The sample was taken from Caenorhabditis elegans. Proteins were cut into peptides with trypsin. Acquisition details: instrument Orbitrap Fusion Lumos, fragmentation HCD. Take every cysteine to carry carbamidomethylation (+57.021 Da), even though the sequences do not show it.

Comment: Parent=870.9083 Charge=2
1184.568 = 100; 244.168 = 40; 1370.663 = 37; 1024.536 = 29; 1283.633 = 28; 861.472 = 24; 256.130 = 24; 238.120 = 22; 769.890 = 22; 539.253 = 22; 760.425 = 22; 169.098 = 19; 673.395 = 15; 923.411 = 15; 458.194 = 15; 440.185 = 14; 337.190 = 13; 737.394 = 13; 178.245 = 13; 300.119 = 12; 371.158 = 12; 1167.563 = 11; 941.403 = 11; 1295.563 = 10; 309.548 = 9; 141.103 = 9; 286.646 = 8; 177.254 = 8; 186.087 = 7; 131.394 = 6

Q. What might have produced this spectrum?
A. SDPASVCYTSGTTGLPK (secure, 99%)

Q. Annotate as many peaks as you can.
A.
244.168,y2
673.395,y7
760.425,y8
861.472,y9
1024.536,y10
1184.568,y11
1283.633,y12
1370.663,y13
769.890,y15 2+
300.119,b3
371.158,b4
458.194,b5
440.185,b5-H2O
539.253,b6-H2O
141.103,int(PA-CO)
169.098,int(PA)
238.120,int(PAS-H2O)
256.130,int(PAS)